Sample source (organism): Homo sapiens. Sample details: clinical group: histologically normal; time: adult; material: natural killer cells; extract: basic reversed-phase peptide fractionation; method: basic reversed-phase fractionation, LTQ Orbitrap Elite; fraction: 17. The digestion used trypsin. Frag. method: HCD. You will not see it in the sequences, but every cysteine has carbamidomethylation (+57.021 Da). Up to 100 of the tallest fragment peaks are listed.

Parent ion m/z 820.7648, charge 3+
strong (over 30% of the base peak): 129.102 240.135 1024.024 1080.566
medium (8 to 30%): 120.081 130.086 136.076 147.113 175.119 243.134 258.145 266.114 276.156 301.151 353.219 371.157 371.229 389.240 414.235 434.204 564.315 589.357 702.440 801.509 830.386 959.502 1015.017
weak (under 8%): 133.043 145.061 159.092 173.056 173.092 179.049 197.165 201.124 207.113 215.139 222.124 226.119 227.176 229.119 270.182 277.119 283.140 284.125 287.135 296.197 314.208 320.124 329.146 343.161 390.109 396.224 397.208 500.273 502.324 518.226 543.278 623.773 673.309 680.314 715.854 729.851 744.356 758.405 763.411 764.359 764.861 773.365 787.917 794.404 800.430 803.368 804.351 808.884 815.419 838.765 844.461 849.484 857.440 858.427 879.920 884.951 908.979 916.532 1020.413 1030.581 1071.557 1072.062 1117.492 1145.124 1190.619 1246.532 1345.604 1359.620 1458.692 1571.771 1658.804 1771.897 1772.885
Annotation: 147.113: y1, 276.156: y2, 389.240: y3, 502.324: y4, 589.357: y5, 702.440: y6, 801.509: y7, 916.532: y8, 1030.581: y9, 1190.619: y10, 787.917: y13²⁺, 844.461: y14²⁺, 908.979: y15²⁺, 959.502: y16²⁺, 1024.024: y17²⁺, 1080.566: y18²⁺, 763.411: y19³⁺, 173.056: b1, 301.151: b2, 414.235: b3, 543.278: b4, 773.365: b6, 715.854: b11²⁺, 830.386: b13²⁺, 879.920: b14²⁺, 129.102: y1-H2O, 130.086: y1-NH3, 258.145: y2-H2O, 371.229: y3-H2O, 1015.017: y17-H2O²⁺, 1071.557: y18-H2O²⁺, 1072.062: y18-NH3²⁺, 283.140: b2-H2O, 284.125: b2-NH3, 396.224: b3-H2O, 397.208: b3-NH3, 764.359: b12-NH3²⁺, 145.061: a1, 201.124: int. LS, 215.139: int. IE-CO, 227.176: int. LL, 229.119: int. DI, 243.134: int. IE, 296.197: int. LSL-H2O, 314.208: int. LSL, 329.146: int. NDV, 390.109: int. CND, 133.043: immonium C(cam), 764.861: b12-NH3²⁺ 13C
Ranking:
  (carb)-EKIETELRDICNDVLSLLEK, 99%
Chemical formula: C104H178N28O38S
Precursor mass error: +6.0 ppm
Intensity explained: 61%
Bond coverage: 17 of 19
From protein: 14-3-3 protein zeta/delta (YWHAZ, P63104)